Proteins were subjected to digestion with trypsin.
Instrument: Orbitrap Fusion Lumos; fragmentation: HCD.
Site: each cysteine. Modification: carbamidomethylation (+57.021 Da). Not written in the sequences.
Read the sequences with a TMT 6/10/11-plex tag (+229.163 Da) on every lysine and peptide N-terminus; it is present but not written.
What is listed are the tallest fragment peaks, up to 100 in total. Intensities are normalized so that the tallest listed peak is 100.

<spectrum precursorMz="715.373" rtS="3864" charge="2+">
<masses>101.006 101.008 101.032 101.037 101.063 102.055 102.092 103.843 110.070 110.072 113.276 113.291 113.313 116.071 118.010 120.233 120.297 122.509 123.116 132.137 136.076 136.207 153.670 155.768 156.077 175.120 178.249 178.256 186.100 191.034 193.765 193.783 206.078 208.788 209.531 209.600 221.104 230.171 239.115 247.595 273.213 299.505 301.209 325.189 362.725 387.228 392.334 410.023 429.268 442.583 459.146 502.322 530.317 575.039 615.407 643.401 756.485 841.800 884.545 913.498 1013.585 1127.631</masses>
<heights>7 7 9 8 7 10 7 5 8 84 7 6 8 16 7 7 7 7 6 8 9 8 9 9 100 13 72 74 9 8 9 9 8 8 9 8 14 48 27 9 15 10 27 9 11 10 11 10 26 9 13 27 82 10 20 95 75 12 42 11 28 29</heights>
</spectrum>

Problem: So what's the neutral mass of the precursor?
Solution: With 1.00728 as the proton mass, (m/z − 1.00728) × 2 = 1428.731 Da.

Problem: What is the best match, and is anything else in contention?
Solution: AQTIIQENM(ox)H, 99%

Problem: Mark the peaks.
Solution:
  102.055 E immonium
  110.072 H immonium
  156.077 y1
  230.171 cleaved tag
  239.115 y2-CH4SO
  273.213 a1
  301.209 b1
  429.268 b2
  502.322 a3
  530.317 b3
  615.407 a4
  643.401 b4
  756.485 b5
  884.545 b6
  1013.585 b7
  1127.631 b8

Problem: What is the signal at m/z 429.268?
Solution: The peak at m/z 429.268 belongs to b2, i.e. the first 2 residues (AQ), charge 1+.